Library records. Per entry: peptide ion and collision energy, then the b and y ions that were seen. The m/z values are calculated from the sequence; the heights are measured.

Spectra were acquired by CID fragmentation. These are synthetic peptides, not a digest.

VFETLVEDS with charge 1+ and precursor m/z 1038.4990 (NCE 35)
(376.187 2%) <b3>; (477.234 2%) <b4>; (562.272 7%) <y5>; (590.318 24%) <b5>; (663.320 5%) <y6>
(689.387 43%) <b6>; (792.362 11%) <y7>; (818.429 35%) <b7>; (933.456 100%) <b8>; (939.431 1%) <y8>

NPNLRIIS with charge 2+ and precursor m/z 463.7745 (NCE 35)
(212.103 6%) <b2>; (219.134 6%) <y2>; (244.663 2%) <y4++>; (298.169 1%) <b5++>; (326.146 3%) <b3>
(332.218 6%) <y3>; (354.711 18%) <b6++>; (358.227 4%) <y6++>; (406.753 83%) <y7++>; (411.253 100%) <b7++>
(439.230 5%) <b4>; (488.319 13%) <y4>; (595.331 5%) <b5>; (601.403 9%) <y5>; (708.415 29%) <b6>
(715.446 13%) <y6>; (821.499 6%) <b7>

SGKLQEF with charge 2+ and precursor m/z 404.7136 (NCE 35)
(145.061 3%) <b2>; (166.086 70%) <y1>; (257.653 2%) <b5++>; (273.156 6%) <b3>; (295.129 17%) <y2>
(322.174 20%) <b6++>; (361.198 1%) <y6++>; (386.240 15%) <b4>; (423.187 5%) <y3>; (514.298 43%) <b5>
(536.271 7%) <y4>; (643.341 100%) <b6>; (664.366 8%) <y5>; (721.388 3%) <y6>

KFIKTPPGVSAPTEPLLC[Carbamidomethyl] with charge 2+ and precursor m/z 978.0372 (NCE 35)
(292.133 3%) <y2>; (389.255 3%) <b3>; (405.217 1%) <y3>; (502.269 26%) <y4>; (517.350 6%) <b4>
(618.397 8%) <b5>; (631.312 2%) <y5>; (715.450 2%) <b6>; (727.406 5%) <b14++>; (732.360 1%) <y6>
(775.932 3%) <b15++>; (783.913 2%) <y15++>; (812.503 2%) <b7>; (829.412 25%) <y7>; (832.475 14%) <b16++>
(840.455 5%) <y16++>; (869.524 3%) <b8>; (889.017 100%) <b17++>; (900.450 7%) <y8>; (913.990 22%) <y17++>
(968.593 15%) <b9>; (987.482 2%) <y9>; (1055.625 5%) <b10>; (1126.662 30%) <b11>; (1143.571 2%) <y11>
(1223.715 2%) <b12>; (1240.624 5%) <y12>; (1324.762 4%) <b13>; (1337.677 42%) <y13>; (1438.725 7%) <y14>
(1453.805 45%) <b14>; (1566.820 3%) <y15>; (1663.942 2%) <b16>

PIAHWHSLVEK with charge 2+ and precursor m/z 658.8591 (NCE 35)
(211.144 8%) <b2>; (276.155 14%) <y2>; (282.181 11%) <b3>; (303.163 3%) <b5++>; (371.693 1%) <b6++>
(375.224 12%) <y3>; (415.209 5%) <b7++>; (419.240 20%) <b4>; (449.743 2%) <y7++>; (471.751 10%) <b8++>
(488.308 10%) <y4>; (518.272 35%) <y8++>; (521.285 24%) <b9++>; (553.791 100%) <y9++>; (575.340 34%) <y5>
(585.806 56%) <b10++>; (605.319 33%) <b5>; (610.333 25%) <y10++>; (712.399 53%) <y6>; (742.378 25%) <b6>
(829.410 7%) <b7>; (898.478 78%) <y7>; (942.494 21%) <b8>; (1035.537 41%) <y8>; (1041.563 51%) <b9>
(1106.574 30%) <y9>; (1170.605 28%) <b10>

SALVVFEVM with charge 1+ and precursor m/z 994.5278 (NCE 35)
(371.229 2%) <b4>; (470.297 5%) <b5>; (525.238 2%) <y4>; (617.366 5%) <b6>; (624.306 4%) <y5>
(723.375 2%) <y6>; (746.408 39%) <b7>; (836.459 2%) <y7>; (845.477 100%) <b8>; (907.496 1%) <y8>

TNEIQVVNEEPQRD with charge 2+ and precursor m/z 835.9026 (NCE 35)
(290.146 3%) <y2>; (345.140 11%) <b3>; (418.204 1%) <y3>; (458.225 10%) <b4>; (515.257 100%) <y4>
(586.283 7%) <b5>; (644.300 44%) <y5>; (663.836 2%) <y11++>; (685.352 21%) <b6>; (728.357 3%) <y12++>
(769.384 40%) <b13++>; (773.342 19%) <y6>; (784.420 27%) <b7>; (785.379 9%) <y13++>; (887.385 76%) <y7>
(898.463 6%) <b8>; (986.454 59%) <y8>; (1027.505 23%) <b9>; (1085.522 34%) <y9>; (1156.548 44%) <b10>
(1213.581 35%) <y10>; (1326.665 9%) <y11>; (1381.659 4%) <b12>; (1455.707 3%) <y12>

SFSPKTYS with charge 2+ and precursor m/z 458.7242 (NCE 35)
(235.108 53%) <b2>; (269.113 1%) <y2>; (322.140 20%) <b3>; (341.674 9%) <y6++>; (370.161 1%) <y3>
(406.203 2%) <b7++>; (415.208 3%) <y7++>; (419.193 2%) <b4>; (498.256 1%) <y4>; (595.309 29%) <y5>
(648.335 1%) <b6>; (682.341 100%) <y6>; (811.398 13%) <b7>

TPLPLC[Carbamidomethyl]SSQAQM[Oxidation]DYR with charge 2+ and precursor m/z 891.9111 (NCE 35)
(312.192 8%) <b3>; (338.182 27%) <y2>; (453.209 3%) <y3>; (522.329 4%) <b5>; (600.245 6%) <y4>
(631.250 4%) <y10++>; (682.359 4%) <b6>; (687.792 1%) <y11++>; (728.303 11%) <y5>; (736.319 100%) <y12++>
(769.391 2%) <b7>; (792.861 51%) <y13++>; (799.340 14%) <y6>; (841.387 3%) <y14++>; (856.423 3%) <b8>
(927.399 6%) <y7>; (984.482 4%) <b9>; (1014.431 9%) <y8>; (1055.519 5%) <b10>; (1101.463 20%) <y9>
(1183.578 6%) <b11>; (1261.494 18%) <y10>; (1374.578 5%) <y11>; (1445.640 18%) <b13>; (1471.630 39%) <y12>
(1584.714 2%) <y13>

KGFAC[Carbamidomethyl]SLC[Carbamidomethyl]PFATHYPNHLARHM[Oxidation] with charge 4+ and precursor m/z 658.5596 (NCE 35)
(303.112 2%) <y2>; (322.171 2%) <y5++>; (382.692 2%) <b7++>; (390.700 3%) <y6++>; (404.229 2%) <b4>
(431.209 3%) <y10+++>; (459.213 3%) <y3>; (462.707 4%) <b8++>; (464.891 3%) <y11+++>; (488.570 3%) <y12+++>
(493.229 1%) <b13+++>; (496.248 4%) <y8++>; (511.233 3%) <b9++>; (530.250 20%) <y4>; (537.593 3%) <y13+++>
(547.583 2%) <b14+++>; (564.260 17%) <b5>; (569.944 39%) <y14+++>; (577.780 8%) <y9++>; (579.934 1%) <b15+++>
(584.768 6%) <b10++>; (617.948 4%) <b16+++>; (620.286 4%) <b11++>; (623.287 17%) <y15+++>; (643.334 16%) <y5>
(646.309 10%) <y10++>; (651.292 6%) <b6>; (663.635 8%) <b17+++>; (689.993 1%) <y17+++>; (696.833 15%) <y11++>
(701.329 10%) <b18+++>; (725.008 4%) <b19+++>; (732.352 23%) <y12++>; (739.339 3%) <b13++>; (743.336 3%) <y18+++>
(764.376 29%) <b7>; (767.015 4%) <y19+++>; (777.042 4%) <b20+++>; (780.393 3%) <y6>; (805.886 12%) <y13++>
(820.871 5%) <b14++>; (822.728 19%) <b21+++>; (835.045 18%) <y21+++>; (854.412 100%) <y14++>; (894.436 2%) <y7>
(924.407 23%) <b8>; (926.419 22%) <b16++>; (934.428 11%) <y15++>; (991.489 5%) <y8>; (994.948 7%) <b17++>
(1034.486 2%) <y17++>; (1150.020 1%) <y19++>; (1154.552 1%) <y9>; (1168.528 1%) <b10>

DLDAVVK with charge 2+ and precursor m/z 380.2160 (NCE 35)
(147.113 4%) <y1>; (229.118 33%) <b2>; (246.181 4%) <y2>; (344.145 4%) <b3>; (345.250 3%) <y3>
(415.182 1%) <b4>; (416.287 8%) <y4>; (514.251 3%) <b5>; (531.314 100%) <y5>; (613.319 4%) <b6>